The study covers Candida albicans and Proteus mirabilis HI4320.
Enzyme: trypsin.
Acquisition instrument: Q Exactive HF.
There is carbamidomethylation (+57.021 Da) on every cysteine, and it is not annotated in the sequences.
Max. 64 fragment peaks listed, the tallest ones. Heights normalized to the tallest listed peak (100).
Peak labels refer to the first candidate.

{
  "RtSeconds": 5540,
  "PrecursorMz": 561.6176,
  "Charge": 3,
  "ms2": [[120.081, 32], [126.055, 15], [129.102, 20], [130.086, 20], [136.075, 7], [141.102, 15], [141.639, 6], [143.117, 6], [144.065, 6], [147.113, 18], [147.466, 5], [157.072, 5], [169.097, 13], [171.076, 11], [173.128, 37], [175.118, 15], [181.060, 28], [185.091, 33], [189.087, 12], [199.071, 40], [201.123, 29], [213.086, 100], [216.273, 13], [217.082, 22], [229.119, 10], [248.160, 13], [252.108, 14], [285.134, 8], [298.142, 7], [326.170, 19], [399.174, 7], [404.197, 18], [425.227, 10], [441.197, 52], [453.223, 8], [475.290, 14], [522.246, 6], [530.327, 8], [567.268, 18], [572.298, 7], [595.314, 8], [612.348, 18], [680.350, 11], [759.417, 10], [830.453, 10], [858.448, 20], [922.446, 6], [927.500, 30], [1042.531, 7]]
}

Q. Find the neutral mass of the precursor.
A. Computed: 1681.831 Da. Method: (m/z − 1.00728) × 3.

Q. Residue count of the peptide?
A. Residue count: 15.

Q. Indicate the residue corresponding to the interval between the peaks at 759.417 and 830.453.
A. Subtraction gives 71.036, which matches the residue mass of alanine (A) (71.037).

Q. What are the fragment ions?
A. y1 at 147.113; y2 at 248.160; y4 at 475.290; y5 at 612.348; y6 at 759.417; y7 at 830.453; y8 at 927.500; y9 at 1042.531; b2 at 217.082; y1-H2O at 129.102; y1-NH3 at 130.086; y5-NH3 at 595.314; b2-H2O at 199.071; b3-H2O at 298.142; a2 at 189.087; internal-PDL at 326.170; internal-FHN at 399.174; internal-PDLD at 441.197; internal-PAFH at 453.223; internal-PAFHN at 567.268; internal-PAFHNL at 680.350; immonium F at 120.081

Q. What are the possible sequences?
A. {"ESVPDLDPAFHNLTK": "near certain, 99%"}

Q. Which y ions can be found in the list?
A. y1, y2, y4, y5, y6, y7, y8 and y9.

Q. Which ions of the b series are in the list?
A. b2.

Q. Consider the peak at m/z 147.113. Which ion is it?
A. Peak at m/z 147.113, assigned y1: the last residue (K), charge 1+.